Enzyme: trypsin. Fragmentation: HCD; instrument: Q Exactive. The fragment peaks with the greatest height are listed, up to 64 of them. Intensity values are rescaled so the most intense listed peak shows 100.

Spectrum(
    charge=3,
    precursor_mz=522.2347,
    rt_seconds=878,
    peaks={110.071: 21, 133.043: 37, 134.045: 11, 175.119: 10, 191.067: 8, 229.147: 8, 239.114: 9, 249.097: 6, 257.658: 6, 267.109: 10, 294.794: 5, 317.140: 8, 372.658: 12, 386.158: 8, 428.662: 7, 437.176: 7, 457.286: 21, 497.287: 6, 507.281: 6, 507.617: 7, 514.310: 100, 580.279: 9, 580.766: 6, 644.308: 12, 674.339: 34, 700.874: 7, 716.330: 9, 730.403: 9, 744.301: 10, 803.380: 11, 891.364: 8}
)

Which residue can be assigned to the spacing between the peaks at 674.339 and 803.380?
The interval measures 129.041 and matches glutamate (E), residue mass 129.043.

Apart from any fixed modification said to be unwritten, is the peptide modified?
Yes. Mods: carbamidomethylation on C8 and a diglycine remnant of ubiquitin on K10.

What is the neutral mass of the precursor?
It comes to 1563.682 Da, via (m/z − 1.00728) × 3.

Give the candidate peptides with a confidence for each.
EHHTEQEC(+57.02)PK(+114.04)R [confident]

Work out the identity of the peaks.
175.119 -> y1 | 514.310 -> y3 | 257.658 -> y3²⁺ | 674.339 -> y4 | 803.380 -> y5 | 267.109 -> b2 | 891.364 -> b7 | 497.287 -> y3-NH3 | 249.097 -> b2-H2O | 386.158 -> b3-H2O | 744.301 -> b6-H2O | 372.658 -> b6-H2O²⁺ | 437.176 -> b7-H2O²⁺ | 239.114 -> a2 | 110.071 -> H immonium | 133.043 -> C(cam) immonium | 134.045 -> C(cam) immonium isotope

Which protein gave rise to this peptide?
TNF receptor-associated factor 2 (Traf2, P39429), residues 149 to 159.

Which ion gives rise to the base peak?
The ion y3 gives the peak at m/z 514.310; it corresponds to the last 3 residues (PKR), charge 1+.